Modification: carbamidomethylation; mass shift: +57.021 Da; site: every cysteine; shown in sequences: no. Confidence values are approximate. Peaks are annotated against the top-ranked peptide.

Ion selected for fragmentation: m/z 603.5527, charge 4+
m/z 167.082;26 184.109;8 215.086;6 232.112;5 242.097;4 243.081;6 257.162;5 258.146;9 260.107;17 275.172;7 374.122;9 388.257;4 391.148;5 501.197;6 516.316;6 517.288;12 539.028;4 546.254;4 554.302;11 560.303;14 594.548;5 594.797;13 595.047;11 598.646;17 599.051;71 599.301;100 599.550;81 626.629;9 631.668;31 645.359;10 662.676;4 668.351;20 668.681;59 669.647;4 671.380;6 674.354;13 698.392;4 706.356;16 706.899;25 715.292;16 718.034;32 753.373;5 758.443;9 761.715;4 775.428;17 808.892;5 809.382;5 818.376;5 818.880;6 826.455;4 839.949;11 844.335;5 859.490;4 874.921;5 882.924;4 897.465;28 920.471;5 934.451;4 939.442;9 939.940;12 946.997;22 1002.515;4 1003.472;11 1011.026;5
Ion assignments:
a2	232.112
b2-H2O	242.097
b2-NH3	243.081
y2-H2O	257.162
y2-NH3	258.146
b2	260.107
y2	275.172
b3-NH3	374.122
y3	388.257
b3	391.148
b4-H2O	501.197
y4	516.316
y13+++	517.288
y14+++	560.303
y15+++	598.646
prec-H2O++++	599.051
prec-NH3++++	599.301
prec-NH3++++ isotope	599.550
y16+++	631.668
y5	645.359
y11++	671.380
y17+++	674.354
y12-NH3++	698.392
y12++	706.899
b6-H2O	715.292
y18+++	718.034
y6	758.443
y19+++	761.715
y13++	775.428
b14-H2O++	818.376
b14-H2O++ isotope	818.880
y14++	839.949
b7-H2O	844.335
y7	859.490
b15-H2O++	874.921
y15++	897.465
b16-H2O++	939.442
b16-H2O++ isotope	939.940
y16++	946.997
y17-NH3++	1002.515
b17-H2O++	1003.472
y17++	1011.026
Leading candidate: QMMQVDEHARPQTTLEQLQK
Assignment confidence: high
Modified residues: none; Matched intensity: 74%; Bond coverage: 15 of 19; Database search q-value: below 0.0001; Measured neutral mass: 2410.182 Da

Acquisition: This one is from Cricetulus griseus. Sample details: strain: CHO-K1GS (non-antibody producing); material: cell pellet; medium: CD FortiCHO with 4 mM L-glutamine; treatment: cycloheximide before harvest; dose: 100 µg/ml for 5 min; time: 96 h (exponential phase). Digest: trypsin. Fragment spectra were generated by HCD and measured on Orbitrap Eclipse.